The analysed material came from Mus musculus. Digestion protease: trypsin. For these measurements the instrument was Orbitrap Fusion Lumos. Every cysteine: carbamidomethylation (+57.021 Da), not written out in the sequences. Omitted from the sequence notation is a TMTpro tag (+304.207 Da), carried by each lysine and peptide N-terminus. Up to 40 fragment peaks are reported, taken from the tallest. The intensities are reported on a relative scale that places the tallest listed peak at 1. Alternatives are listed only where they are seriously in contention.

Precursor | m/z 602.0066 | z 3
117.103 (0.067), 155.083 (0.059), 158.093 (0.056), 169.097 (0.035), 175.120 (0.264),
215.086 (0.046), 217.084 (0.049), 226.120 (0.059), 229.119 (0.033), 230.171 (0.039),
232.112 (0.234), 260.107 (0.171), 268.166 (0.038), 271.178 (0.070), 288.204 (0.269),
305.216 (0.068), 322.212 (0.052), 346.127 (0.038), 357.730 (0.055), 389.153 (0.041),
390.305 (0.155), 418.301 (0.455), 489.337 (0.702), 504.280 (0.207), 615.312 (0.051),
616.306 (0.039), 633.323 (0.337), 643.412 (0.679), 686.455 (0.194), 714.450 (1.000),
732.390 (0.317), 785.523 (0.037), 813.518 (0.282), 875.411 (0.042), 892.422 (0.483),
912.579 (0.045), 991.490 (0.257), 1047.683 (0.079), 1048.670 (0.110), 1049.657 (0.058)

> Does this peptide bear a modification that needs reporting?
No.

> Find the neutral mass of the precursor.
1802.998 Da = 3 × (m/z − 1.00728).

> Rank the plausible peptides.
{"IAPGAVVCVESEIR": "almost certain"}

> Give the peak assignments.
internal PG 155.083 | y1-NH3 158.093 | internal AP 169.097 | y1 175.120 | internal ES 217.084 | internal APG 226.120 | internal VE 229.119 | internal VC-CO 232.112 | internal VC 260.107 | y2-NH3 271.178 | y2 288.204 | tag ion 305.216 | internal ESE 346.127 | internal CVE 389.153 | a1 390.305 | b1 418.301 | b2 489.337 | y4 504.280 | y5-H2O 615.312 | y5 633.323 | b4 643.412 | a5 686.455 | b5 714.450 | y6 732.390 | a6 785.523 | b6 813.518 | y7 892.422 | b7 912.579 | y8 991.490

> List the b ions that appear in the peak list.
b1, b2, b4, b5, b6 and b7.